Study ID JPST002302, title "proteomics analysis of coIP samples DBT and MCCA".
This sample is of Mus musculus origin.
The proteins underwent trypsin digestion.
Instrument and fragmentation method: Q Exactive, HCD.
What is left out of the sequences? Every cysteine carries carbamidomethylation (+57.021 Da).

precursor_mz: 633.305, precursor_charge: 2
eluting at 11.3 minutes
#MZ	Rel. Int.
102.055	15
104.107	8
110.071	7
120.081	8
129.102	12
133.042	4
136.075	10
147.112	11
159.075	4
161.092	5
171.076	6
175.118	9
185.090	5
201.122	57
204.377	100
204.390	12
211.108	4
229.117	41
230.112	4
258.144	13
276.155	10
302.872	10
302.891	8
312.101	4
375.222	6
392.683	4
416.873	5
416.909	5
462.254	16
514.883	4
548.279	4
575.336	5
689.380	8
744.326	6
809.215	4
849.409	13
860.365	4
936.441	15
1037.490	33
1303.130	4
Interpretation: VETSCNLSVEK (firm)
Mods: only the fixed ones
Formula: C51H88N14O21S
Share of listed intensity explained: 52%
Protein match: Titin (Ttn, A2ASS6)
Measured neutral mass: 1264.595 Da
Residues the ladder does not order: V1-E2
Ion assignments: {"102.055": "imm E", "129.102": "y1-H2O", "133.042": "imm C(cam)", "147.112": "y1", "201.122": "a2", "211.108": "b2-H2O", "229.117": "b2", "258.144": "y2-H2O", "276.155": "y2", "375.222": "y3", "462.254": "y4", "575.336": "y5", "689.380": "y6", "849.409": "y7", "936.441": "y8", "1037.490": "y9"}